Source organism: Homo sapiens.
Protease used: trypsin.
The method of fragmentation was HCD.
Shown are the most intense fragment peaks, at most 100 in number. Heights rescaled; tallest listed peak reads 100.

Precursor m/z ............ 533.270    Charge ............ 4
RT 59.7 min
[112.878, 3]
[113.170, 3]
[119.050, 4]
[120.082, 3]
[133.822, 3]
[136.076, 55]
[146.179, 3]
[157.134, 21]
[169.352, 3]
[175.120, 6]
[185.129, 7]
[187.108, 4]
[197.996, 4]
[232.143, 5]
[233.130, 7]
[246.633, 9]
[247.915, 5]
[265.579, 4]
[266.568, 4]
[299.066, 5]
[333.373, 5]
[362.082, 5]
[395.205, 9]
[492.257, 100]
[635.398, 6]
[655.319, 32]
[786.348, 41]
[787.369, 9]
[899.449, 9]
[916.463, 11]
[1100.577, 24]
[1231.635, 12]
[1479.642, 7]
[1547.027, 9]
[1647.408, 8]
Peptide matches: {"ALISIHSYSQMLMYPYGR": "99%"}
Mods: none | Formula: C97H148N24O26S2 | Calculated mass: 2129.0438 Da | Intensity explained: 66% | Bond coverage: 9 of 17 | Observed mass: 2129.051 Da | Residues the ladder does not order: A1-L2, I3-H6, S7-Q10, L12-M13
What each peak is:
y4 492.257
imm Y 136.076
y5 655.319
b10 1100.577
a2 157.134
b11 1231.635
y3 395.205
y4 2+ 246.633
y7 899.449
b2 185.129
b6 635.398
y1 175.120
y2 232.143